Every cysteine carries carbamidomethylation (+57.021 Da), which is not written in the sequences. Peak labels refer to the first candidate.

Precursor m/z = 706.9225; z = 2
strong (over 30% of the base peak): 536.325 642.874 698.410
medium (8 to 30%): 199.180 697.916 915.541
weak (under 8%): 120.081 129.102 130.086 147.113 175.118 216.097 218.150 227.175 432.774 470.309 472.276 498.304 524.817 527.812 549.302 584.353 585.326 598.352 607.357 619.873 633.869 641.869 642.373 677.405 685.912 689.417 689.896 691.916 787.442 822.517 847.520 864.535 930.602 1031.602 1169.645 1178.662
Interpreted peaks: y1 147.113 | y2 218.150 | y5 549.302 | y8 915.541 | y9²⁺ 536.325 | b2 227.175 | b4 498.304 | b7 864.535 | b7²⁺ 432.774 | b9²⁺ 524.817 | b10²⁺ 598.352 | b11²⁺ 633.869 | y1-H2O 129.102 | y1-NH3 130.086 | y9-NH3²⁺ 527.812 | y10-NH3 1169.645 | y10-NH3²⁺ 585.326 | y11-NH3²⁺ 641.869 | b7-NH3 847.520 | b9-NH3 1031.602 | b10-NH3 1178.662 | a2 199.180 | a4 470.309 | parent-H2O²⁺ 697.916 | parent-NH3²⁺ 698.410 | imm F 120.081 | y11-NH3²⁺ iso1 642.373
Possible peptides:
1) LIDRPLRPSFAK (99%)
Elemental formula: C65H109N19O16; Share of listed intensity explained: 56%; Bonds covered: 7 of 11; Measured neutral mass: 1411.830 Da; Residues the ladder does not order: P5-R7, P8-S9

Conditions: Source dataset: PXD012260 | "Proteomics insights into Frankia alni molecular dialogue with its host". Sample organism: Frankia alni ACN14a. The sample: strain: ACN14a. Proteins were digested with trypsin. The experiment used Q Exactive as its mass spectrometer.